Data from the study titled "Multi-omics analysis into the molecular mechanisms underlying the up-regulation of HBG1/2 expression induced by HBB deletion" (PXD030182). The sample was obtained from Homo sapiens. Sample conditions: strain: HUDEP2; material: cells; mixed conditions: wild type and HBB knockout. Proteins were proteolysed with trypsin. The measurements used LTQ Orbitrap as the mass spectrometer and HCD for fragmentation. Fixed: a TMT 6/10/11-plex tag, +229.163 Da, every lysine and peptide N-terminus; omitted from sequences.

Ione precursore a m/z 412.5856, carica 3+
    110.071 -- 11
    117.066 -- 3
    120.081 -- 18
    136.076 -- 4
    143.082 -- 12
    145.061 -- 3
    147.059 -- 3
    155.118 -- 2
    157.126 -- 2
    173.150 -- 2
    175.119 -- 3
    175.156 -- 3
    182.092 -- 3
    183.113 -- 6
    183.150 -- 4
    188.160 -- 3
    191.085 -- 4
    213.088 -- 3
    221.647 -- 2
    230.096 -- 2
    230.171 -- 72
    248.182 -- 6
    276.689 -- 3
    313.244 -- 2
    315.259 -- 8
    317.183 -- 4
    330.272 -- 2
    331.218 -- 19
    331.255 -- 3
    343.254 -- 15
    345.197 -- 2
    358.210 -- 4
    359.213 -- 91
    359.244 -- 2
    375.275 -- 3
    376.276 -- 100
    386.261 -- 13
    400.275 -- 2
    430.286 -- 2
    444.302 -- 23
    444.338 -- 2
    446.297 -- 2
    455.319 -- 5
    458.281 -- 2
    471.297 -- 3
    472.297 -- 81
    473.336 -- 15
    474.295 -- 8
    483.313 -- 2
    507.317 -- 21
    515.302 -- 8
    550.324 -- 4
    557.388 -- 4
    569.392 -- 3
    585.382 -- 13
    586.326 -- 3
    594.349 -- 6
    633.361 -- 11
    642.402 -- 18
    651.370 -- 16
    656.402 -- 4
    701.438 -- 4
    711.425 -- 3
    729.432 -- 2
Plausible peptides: {"ELIGSMK": 0.99}
Elemental formula: C49[13C]8H100N10[15N]2O15S; Calculated monoisotopic mass: 1234.7361 Da; Intensity explained: 69%; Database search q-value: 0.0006; Species: Homo sapiens; Order taken from the database: none
Peak assignments: y1 +K 376.276, y2 +M 507.317, y3 +S 594.349, y4 +G 651.370, b1 +E 359.213, b2 +L 472.297, b3 +I 585.382, b4 +G 642.402, b5 +S 729.432, y4-H2O 633.361, y4-H2O^2 317.183, b5-H2O 711.425, a1 331.218, a2 444.302, a3 557.388, a5 701.438, int. GS-CO 117.066, int. GS 145.061, tag ion 230.171